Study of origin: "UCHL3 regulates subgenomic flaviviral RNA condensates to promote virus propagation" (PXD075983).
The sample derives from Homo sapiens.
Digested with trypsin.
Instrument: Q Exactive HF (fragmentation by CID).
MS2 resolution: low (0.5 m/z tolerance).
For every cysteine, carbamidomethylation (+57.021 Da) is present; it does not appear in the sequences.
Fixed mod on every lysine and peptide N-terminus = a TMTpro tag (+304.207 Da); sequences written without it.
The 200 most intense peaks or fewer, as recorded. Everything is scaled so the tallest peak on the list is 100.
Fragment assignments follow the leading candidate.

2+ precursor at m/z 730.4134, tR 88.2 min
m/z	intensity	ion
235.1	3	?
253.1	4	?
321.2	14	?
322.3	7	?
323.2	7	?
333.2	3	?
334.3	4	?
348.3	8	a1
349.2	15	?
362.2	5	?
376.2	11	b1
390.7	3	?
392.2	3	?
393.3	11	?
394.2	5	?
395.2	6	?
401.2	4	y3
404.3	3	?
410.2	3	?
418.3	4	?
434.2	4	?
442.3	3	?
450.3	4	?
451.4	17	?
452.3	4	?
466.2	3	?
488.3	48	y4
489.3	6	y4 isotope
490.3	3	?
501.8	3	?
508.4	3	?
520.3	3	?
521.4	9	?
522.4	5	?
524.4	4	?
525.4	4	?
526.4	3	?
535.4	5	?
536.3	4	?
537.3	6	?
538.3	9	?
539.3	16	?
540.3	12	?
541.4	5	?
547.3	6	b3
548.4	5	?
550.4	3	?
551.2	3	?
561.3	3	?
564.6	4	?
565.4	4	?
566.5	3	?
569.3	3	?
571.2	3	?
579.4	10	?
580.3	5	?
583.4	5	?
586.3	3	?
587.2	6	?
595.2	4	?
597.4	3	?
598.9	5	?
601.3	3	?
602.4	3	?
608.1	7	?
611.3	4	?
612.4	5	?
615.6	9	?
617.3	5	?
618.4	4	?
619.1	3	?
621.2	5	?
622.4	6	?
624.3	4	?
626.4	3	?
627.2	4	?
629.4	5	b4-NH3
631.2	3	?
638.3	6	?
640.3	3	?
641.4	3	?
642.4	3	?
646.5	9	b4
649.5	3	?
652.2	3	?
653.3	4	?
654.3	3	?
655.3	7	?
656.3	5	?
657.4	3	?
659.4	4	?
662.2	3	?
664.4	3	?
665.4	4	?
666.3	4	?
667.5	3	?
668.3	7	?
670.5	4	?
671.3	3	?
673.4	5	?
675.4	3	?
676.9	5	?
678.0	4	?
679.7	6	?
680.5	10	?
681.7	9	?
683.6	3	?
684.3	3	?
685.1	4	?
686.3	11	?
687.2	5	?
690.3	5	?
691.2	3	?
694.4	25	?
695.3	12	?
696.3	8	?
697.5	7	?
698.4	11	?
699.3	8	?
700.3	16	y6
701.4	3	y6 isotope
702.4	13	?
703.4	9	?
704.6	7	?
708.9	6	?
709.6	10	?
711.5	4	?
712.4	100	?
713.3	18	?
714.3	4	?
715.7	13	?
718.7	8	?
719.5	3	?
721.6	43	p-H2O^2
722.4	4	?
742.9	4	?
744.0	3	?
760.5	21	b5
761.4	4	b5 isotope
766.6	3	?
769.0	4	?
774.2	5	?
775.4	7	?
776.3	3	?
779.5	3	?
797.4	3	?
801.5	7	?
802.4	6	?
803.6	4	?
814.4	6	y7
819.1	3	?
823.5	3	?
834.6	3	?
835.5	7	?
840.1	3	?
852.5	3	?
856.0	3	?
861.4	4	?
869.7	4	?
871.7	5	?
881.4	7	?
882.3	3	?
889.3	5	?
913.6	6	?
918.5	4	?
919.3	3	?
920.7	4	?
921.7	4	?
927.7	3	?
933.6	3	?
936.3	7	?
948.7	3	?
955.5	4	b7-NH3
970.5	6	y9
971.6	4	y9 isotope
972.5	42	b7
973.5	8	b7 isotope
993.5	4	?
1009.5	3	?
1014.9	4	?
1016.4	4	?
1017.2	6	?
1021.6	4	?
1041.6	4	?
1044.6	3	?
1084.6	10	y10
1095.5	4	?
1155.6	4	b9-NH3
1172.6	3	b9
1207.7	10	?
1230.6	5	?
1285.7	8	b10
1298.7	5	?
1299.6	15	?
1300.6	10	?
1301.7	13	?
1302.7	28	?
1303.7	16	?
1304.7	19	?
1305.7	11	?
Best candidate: ANGVNPDSLLR [0.99]
Molecular formula: C56[13C]7H107N17[15N]2O20
Monoisotopic mass: 1458.8115 Da
Share of listed intensity explained: 20%
Bonds covered: 9 of 10
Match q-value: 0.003
Taxon: Homo sapiens
Neutral mass: 1458.812 Da
Order not fixed by the main ion series: P6-D7